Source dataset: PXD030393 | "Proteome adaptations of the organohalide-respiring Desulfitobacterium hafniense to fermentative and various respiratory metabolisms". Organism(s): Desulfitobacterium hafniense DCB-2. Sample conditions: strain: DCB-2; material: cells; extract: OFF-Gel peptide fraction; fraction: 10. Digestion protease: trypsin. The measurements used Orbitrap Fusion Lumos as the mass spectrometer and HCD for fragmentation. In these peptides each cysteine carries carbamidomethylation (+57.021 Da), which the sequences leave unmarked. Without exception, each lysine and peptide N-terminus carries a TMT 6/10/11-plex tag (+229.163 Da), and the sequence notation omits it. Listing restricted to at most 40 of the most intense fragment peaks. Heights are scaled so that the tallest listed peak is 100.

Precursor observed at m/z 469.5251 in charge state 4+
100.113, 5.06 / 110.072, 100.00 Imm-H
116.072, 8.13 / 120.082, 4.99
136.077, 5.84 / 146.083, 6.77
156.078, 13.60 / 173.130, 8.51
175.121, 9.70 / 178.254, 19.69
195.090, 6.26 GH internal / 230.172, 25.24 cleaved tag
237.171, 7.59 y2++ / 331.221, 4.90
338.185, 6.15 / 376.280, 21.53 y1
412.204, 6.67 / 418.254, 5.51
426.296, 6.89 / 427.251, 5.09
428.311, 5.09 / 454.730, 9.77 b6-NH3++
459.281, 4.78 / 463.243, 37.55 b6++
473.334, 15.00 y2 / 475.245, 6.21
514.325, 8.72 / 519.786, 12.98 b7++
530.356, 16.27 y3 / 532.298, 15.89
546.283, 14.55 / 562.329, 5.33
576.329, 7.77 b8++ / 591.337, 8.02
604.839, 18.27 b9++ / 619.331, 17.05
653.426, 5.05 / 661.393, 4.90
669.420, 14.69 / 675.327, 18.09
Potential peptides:
1. SAHREDLIGHGPK, 99%
Modified residues: only the fixed ones | Chemical formula: C76[13C]8H137N23[15N]2O23 | Monoisotopic mass: 1874.0528 Da | Mass error: +9.8 ppm | Matched intensity: 53% | Protein: Radical SAM domain protein (Dhaf_3126, B8G088) | Measured neutral mass: 1874.071 Da | Order not fixed by the main ion series: S1-D6